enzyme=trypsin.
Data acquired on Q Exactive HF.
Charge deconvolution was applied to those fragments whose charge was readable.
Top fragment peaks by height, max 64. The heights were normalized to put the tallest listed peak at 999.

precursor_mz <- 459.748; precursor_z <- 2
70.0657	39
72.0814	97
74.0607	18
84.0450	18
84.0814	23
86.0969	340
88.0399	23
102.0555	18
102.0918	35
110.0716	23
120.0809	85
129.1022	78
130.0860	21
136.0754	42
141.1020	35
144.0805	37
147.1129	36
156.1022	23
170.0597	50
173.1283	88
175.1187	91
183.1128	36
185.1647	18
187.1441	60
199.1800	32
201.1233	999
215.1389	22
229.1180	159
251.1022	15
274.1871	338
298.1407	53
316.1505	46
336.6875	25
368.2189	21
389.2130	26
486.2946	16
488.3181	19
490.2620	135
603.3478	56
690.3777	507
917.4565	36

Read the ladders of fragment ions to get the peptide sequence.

The precursor, m/z 459.748 with charge state 2+, has neutral mass 917.481 Da.

y series, C-terminal residue first, counted from water plus a proton (19.018):
y1 175.1187: +156.1009 = R
y2 274.1871: +99.0684 = V
y3 389.2130: +115.0259 = D
y4 490.2620: +101.0490 = T
y5 603.3478: +113.0858 = L/I
y6 690.3777: +87.0299 = S
MH+ minus the last y ion: 228.11 = tentatively D + L/I, or E + V, or M + P, order unknown

b series, read from the N-terminus, beginning at a proton (1.007):
b2 229.1180: +228.1107 = tentatively D + L/I, or E + V, or M + P, order unknown
b3 316.1505: +87.0325 = S

Together the steps give [228.1107]SLTDVR, with each open stretch written as its mass. Leu and Ile weigh the same, so both are written L.

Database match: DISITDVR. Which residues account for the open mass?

The gap of 228.1107 is DI, calculated 228.111.
Whole peptide: calculated 917.482 Da, measured 917.481.

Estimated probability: 99%
Assignments:
- 175.1187: y1
- 274.1871: y2
- 389.2130: y3
- 490.2620: y4
- 603.3478: y5
- 690.3777: y6
- 229.1180: b2
- 316.1505: b3
- 336.6875: y6-H2O²⁺
- 298.1407: b3-H2O
- 88.0399: a1
- 201.1233: a2
- 187.1441: int IT-CO
- 215.1389: int IT
- 72.0814: imm(V)
- 74.0607: imm(T)
- 86.0969: imm(L/I)